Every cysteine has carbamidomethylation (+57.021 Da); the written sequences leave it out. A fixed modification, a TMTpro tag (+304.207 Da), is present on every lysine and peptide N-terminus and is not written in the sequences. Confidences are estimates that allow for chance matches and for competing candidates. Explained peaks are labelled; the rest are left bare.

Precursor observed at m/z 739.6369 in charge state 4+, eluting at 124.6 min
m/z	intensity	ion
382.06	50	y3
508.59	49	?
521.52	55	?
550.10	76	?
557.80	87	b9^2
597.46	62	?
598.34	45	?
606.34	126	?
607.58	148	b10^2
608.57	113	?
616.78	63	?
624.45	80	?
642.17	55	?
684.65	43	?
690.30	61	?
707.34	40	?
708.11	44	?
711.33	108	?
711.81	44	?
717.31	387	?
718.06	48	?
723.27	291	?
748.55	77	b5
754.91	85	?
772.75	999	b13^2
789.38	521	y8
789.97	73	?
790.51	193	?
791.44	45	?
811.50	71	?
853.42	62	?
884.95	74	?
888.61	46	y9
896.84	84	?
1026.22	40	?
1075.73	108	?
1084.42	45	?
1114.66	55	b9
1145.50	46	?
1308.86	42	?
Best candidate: SLDGAPIGVVDQSPPGEGSVPGPGVISY [60%]
Observed mass: 2954.518 Da

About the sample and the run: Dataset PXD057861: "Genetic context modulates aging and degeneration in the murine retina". Species sampled: Mus musculus. Experimental condition: material: retina; mixed conditions: nine mouse strains at 4, 12 and 18 months, both sexes, plus pooled carrier channel. Proteolytic enzyme: trypsin. The fragmentation method was CID, and the measurements were made on Orbitrap Eclipse. Fragments were measured at unit resolution, so match them within 0.5 m/z.